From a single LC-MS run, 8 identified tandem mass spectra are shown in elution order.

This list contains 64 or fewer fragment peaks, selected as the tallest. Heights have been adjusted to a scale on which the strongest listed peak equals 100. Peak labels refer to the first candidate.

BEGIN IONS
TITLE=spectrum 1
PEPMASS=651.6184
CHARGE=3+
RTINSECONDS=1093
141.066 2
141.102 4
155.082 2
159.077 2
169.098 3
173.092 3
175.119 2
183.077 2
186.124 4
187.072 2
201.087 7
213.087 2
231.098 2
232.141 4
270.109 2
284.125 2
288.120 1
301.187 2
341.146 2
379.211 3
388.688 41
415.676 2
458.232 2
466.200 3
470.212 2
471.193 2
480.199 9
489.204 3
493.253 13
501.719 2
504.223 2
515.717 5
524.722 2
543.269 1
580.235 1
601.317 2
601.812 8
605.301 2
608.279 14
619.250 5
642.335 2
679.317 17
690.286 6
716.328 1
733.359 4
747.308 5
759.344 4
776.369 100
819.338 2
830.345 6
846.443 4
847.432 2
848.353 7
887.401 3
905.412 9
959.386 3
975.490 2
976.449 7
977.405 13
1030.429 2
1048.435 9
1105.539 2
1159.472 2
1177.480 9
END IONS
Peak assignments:
175.119	y1 +R
232.141	y2 +G
379.211	y3 +F
493.253	y4 +N
608.279	y5 +D
679.317	y6 +A
776.369	y7 +P
388.688	y7^2+
905.412	y8 +E
976.449	y9 +A
186.124	b2 +GK
504.223	b5 +GC[Carbamidomethyl]T
619.250	b6 +D
690.286	b7 +A
747.308	b8 +G
848.353	b9 +T
977.405	b10 +E
489.204	b10^2+
1048.435	b11 +A
524.722	b11^2+
1177.480	b12 +E
759.344	y7-NH3
887.401	y8-H2O
169.098	b2-NH3
830.345	b9-H2O
415.676	b9-H2O^2+
959.386	b10-H2O
480.199	b10-H2O^2+
1030.429	b11-H2O
515.717	b11-H2O^2+
1159.472	b12-H2O
580.235	b12-H2O^2+
141.066	internal GT-H2O
159.077	internal GT
173.092	internal EA-CO
183.077	internal EA-H2O
187.072	internal DA
201.087	internal EA
213.087	internal TE-H2O
231.098	internal TE
270.109	internal TDA-H2O
284.125	internal PAD
288.120	internal TDA
Shortlist: {"GKGC[Carbamidomethyl]TDAGTEAEPADNFGR": 0.99}

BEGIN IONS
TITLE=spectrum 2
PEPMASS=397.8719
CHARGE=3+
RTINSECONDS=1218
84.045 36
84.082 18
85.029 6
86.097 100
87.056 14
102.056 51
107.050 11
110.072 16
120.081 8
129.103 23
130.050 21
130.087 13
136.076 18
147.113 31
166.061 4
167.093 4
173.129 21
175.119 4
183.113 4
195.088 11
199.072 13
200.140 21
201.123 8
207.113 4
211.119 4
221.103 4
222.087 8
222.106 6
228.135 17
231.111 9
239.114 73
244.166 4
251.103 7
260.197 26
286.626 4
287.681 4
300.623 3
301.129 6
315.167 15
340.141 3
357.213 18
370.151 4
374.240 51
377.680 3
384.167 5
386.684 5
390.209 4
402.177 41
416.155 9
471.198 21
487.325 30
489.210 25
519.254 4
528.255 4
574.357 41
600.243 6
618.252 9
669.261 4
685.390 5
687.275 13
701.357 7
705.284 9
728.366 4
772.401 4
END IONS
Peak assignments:
147.113	y1 +K
260.197	y2 +L
374.240	y3 +N
487.325	y4 +L
244.166	y4^2+
574.357	y5 +S
287.681	y5^2+
239.114	b2 +TH
402.177	b3 +Y
489.210	b4 +S
618.252	b5 +E
705.284	b6 +S
129.103	y1-H2O
130.087	y1-NH3
357.213	y3-NH3
685.390	y6-H2O
221.103	b2-H2O
384.167	b3-H2O
471.198	b4-H2O
600.243	b5-H2O
300.623	b5-H2O^2+
687.275	b6-H2O
211.119	a2
173.129	internal SL-CO
183.113	internal SL-H2O
200.140	internal LN-CO
201.123	internal SL
228.135	internal LN
251.103	internal YS
301.129	internal HY
315.167	internal SLN
84.045	Imm-E-H2O
84.082	Imm-K-NH3
86.097	Imm-L/I
87.056	Imm-N
102.056	Imm-E
110.072	Imm-H
136.076	Imm-Y
Shortlist: {"THYSESLNLK": 0.99}

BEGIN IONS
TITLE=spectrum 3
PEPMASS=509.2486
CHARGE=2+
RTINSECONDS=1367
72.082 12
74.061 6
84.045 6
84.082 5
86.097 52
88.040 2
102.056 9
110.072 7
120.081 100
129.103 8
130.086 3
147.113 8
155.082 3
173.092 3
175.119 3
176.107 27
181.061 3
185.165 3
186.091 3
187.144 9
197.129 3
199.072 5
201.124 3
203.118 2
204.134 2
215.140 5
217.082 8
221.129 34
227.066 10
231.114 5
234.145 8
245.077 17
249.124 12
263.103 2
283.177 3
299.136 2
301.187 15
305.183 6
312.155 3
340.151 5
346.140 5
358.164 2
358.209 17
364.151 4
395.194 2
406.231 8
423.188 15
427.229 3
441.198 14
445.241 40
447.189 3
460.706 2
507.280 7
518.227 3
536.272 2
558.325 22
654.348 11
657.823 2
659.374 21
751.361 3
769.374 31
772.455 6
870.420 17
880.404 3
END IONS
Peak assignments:
147.113	y1 +K
234.145	y2 +S
305.183	y3 +A
406.231	y4 +T
507.280	y5 +T
654.348	y6 +F
769.374	y7 +D
870.420	y8 +T
249.124	b2 +FT
364.151	b3 +D
129.103	y1-H2O
130.086	y1-NH3
751.361	y7-H2O
231.114	b2-H2O
346.140	b3-H2O
221.129	a2
74.061	Imm-T
84.082	Imm-K-NH3
88.040	Imm-D
120.081	Imm-F
Shortlist: {"FTDFTTASK": 0.99}

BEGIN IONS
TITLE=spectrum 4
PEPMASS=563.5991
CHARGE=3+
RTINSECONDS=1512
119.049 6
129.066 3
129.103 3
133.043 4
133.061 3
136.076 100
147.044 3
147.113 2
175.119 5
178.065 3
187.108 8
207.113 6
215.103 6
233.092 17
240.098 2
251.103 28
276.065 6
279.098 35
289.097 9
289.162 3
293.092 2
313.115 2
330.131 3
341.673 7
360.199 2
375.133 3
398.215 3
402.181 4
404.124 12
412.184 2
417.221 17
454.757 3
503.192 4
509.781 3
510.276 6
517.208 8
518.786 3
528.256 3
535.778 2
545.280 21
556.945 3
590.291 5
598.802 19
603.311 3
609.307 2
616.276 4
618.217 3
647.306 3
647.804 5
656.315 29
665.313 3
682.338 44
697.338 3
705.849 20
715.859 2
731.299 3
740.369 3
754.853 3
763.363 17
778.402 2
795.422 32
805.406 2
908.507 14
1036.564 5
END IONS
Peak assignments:
175.119	y1 +R
289.162	y2 +N
360.199	y3 +A
417.221	y4 +G
545.280	y5 +Q
682.338	y6 +H
341.673	y6^2+
795.422	y7 +I
398.215	y7^2+
908.507	y8 +I
454.757	y8^2+
1036.564	y9 +Q
518.786	y9^2+
598.802	y10^2+ +C[Carbamidomethyl]
656.315	y11^2+ +D
705.849	y12^2+ +V
763.363	y13^2+ +D
279.098	b2 +YD
528.256	y5-NH3
778.402	y7-NH3
510.276	y9-NH3^2+
590.291	y10-NH3^2+
647.306	y11-H2O^2+
647.804	y11-NH3^2+
697.338	y12-NH3^2+
754.853	y13-NH3^2+
251.103	a2
129.066	internal GA
187.108	internal DV-CO
215.103	internal DV
276.065	internal DC[Carbamidomethyl]
289.097	internal C[Carbamidomethyl]Q
330.131	internal DVD
375.133	internal VDC[Carbamidomethyl]
402.181	internal C[Carbamidomethyl]QI
404.124	internal DC[Carbamidomethyl]Q
503.192	internal VDC[Carbamidomethyl]Q
517.208	internal DC[Carbamidomethyl]QI
133.043	Imm-C(cam)
136.076	Imm-Y
Shortlist: {"YDVDC[Carbamidomethyl]QIIHQGANR": 0.99}

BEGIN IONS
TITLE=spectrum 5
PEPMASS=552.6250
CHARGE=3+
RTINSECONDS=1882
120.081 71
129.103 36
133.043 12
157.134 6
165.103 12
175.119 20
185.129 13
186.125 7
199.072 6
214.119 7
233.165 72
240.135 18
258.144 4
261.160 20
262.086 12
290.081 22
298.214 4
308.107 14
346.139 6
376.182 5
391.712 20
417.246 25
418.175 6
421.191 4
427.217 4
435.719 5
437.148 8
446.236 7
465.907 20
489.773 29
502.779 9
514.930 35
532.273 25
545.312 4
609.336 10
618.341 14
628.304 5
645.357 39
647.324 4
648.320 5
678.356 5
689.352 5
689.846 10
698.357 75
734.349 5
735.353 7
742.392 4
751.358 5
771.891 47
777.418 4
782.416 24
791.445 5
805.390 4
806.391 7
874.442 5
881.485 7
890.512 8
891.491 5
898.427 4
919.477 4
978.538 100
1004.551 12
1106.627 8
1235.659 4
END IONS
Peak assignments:
175.119	y1 +R
417.246	y3 +IE
532.273	y4 +D
645.357	y5 +L
782.416	y6 +H
391.712	y6^2+
881.485	y7 +V
978.538	y8 +P
489.773	y8^2+
1106.627	y9 +K
618.341	y10^2+ +E
698.357	y11^2+ +C[Carbamidomethyl]
465.907	y11^3+
771.891	y12^2+ +F
514.930	y12^3+
261.160	b2 +IF
421.191	b3 +C[Carbamidomethyl]
874.442	b7
545.312	y9-NH3^2+
609.336	y10-H2O^2+
689.352	y11-H2O^2+
689.846	y11-NH3^2+
233.165	a2
240.135	internal EK-H2O
258.144	internal EK
262.086	internal C[Carbamidomethyl]E-CO
290.081	internal C[Carbamidomethyl]E
308.107	internal FC[Carbamidomethyl]
418.175	internal C[Carbamidomethyl]EK
437.148	internal FC[Carbamidomethyl]E
120.081	Imm-F
133.043	Imm-C(cam)
Shortlist: {"IFC[Carbamidomethyl]EKPVHLDIER": 0.99}

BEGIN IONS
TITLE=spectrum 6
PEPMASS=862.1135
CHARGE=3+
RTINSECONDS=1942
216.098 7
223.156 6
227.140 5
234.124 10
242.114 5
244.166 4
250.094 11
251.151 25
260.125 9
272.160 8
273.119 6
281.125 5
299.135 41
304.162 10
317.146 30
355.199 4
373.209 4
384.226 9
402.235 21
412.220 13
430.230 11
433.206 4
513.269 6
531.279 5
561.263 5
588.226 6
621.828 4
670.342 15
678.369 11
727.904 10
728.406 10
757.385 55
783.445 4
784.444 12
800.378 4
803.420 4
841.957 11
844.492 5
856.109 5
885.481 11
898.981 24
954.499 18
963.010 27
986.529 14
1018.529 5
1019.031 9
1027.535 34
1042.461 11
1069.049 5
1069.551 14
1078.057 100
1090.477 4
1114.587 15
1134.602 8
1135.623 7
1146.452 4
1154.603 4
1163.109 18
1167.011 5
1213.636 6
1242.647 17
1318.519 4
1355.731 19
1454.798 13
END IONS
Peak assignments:
304.162	y2 +ER
433.206	y3 +E
561.263	y4 +Q
757.385	y6 +PV
885.481	y7 +K
986.529	y8 +T
1114.587	y9 +Q
1242.647	y10 +Q
621.828	y10^2+
1355.731	y11 +L
678.369	y11^2+
1454.798	y12 +V
727.904	y12^2+
784.444	y13^2+ +I
841.957	y14^2+ +D
898.981	y15^2+ +N
1027.535	y17^2+ +EQ
1078.057	y18^2+ +T
1134.602	y19^2+ +I
1163.109	y20^2+ +G
1213.636	y21^2+ +T
260.125	b3 +SAT
317.146	b4 +G
430.230	b5 +I
531.279	b6 +T
963.010	b18^2+
1018.529	y17-H2O^2+
1069.049	y18-H2O^2+
1069.551	y18-NH3^2+
1154.603	y20-NH3^2+
242.114	b3-H2O
299.135	b4-H2O
412.220	b5-H2O
513.269	b6-H2O
954.499	b18-NH3^2+
402.235	a5
856.109	prec-H2O^3+
272.160	internal TGI
373.209	internal TGIT
728.406	y12^2+ 13C
1019.031	y17-H2O^2+ 13C
Shortlist: {"SATGITEQNDIVLQQTKPVQEER": 0.99}

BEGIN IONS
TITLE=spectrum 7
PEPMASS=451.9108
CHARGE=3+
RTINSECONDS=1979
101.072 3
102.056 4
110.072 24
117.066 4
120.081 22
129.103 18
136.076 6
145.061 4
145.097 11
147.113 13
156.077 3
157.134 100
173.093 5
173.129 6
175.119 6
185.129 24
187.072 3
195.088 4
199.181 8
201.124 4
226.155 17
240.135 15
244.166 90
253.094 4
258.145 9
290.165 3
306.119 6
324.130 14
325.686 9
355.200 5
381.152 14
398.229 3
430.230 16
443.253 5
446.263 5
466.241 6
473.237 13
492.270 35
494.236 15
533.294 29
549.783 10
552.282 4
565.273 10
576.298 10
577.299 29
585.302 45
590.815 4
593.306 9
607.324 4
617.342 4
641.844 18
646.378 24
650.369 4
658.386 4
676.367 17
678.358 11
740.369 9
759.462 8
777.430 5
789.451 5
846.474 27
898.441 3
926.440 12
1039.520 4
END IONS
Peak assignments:
147.113	y1 +K
244.166	y2 +P
430.230	y4 +GE
577.299	y5 +F
676.367	y6 +V
789.451	y7 +I
846.474	y8 +G
492.270	y9^2+ +H
549.783	y10^2+ +D
585.302	y11^2+ +A
641.844	y12^2+ +L
185.129	b2 +AL
565.273	b6
678.358	b7 +I
777.430	b8 +V
129.103	y1-H2O
226.155	y2-H2O
355.200	y3-H2O
576.298	y11-H2O^2+
157.134	a2
650.369	a7
187.072	internal AD
195.088	internal HG
253.094	internal DH
324.130	internal ADH
381.152	internal ADHG
102.056	Imm-E
110.072	Imm-H
120.081	Imm-F
Shortlist: {"ALADHGIVFGEPK": 0.99}
Another precursor seems to contribute: GSLISGLEK, charge 2, m/z 452.26; its peaks: b2 145.061, b3 258.145, y4 446.263, y5 533.294, y6 646.378, y7 759.462

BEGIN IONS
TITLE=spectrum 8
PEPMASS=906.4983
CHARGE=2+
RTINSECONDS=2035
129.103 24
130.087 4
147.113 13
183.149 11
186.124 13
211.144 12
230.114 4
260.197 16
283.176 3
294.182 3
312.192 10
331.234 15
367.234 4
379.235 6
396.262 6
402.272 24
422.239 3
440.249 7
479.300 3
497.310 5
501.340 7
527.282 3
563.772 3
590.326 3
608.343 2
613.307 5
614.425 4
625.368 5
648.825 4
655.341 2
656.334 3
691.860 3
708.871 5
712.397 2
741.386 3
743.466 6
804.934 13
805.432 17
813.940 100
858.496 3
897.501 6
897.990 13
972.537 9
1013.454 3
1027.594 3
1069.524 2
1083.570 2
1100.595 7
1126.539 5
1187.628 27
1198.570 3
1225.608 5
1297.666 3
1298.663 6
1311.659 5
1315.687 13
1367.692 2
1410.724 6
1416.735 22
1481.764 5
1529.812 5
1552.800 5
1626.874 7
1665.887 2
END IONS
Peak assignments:
147.113	y1 +K
260.197	y2 +L
331.234	y3 +A
402.272	y4 +A
501.340	y5 +V
614.425	y6 +L
743.466	y7 +E
858.496	y8 +D
972.537	y9 +N
1100.595	y10 +Q
1187.628	y11 +S
1315.687	y12 +Q
1416.735	y13 +T
708.871	y13^2+
1529.812	y14 +L
1626.874	y15 +P
813.940	y15^2+
186.124	b2 +GK
283.176	b3 +P
396.262	b4 +L
497.310	b5 +T
625.368	b6 +Q
712.397	b7 +S
1069.524	b10 +QND
1198.570	b11 +E
1311.659	b12 +L
656.334	b12^2+
1410.724	b13 +V
1481.764	b14 +A
741.386	b14^2+
1552.800	b15 +A
1665.887	b16 +L
129.103	y1-H2O
130.087	y1-NH3
1083.570	y10-NH3
1297.666	y12-H2O
1298.663	y12-NH3
804.934	y15-H2O^2+
805.432	y15-NH3^2+
379.235	b4-NH3
479.300	b5-H2O
608.343	b6-NH3
897.990	prec-NH3^2+
183.149	internal PL-CO
211.144	internal PL
230.114	internal TQ
294.182	internal PLT-H2O
312.192	internal PLT
440.249	internal PLTQ
527.282	internal PLTQS
655.341	internal PLTQSQ
Shortlist: {"GKPLTQSQNDELVAALK": 0.99}

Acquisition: Sample species: Photorhabdus laumondii. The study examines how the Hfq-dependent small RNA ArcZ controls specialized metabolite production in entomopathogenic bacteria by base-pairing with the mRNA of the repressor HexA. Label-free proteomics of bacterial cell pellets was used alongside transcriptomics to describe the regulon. Enzymatic digestion was performed using trypsin. The instrument used was Q Exactive.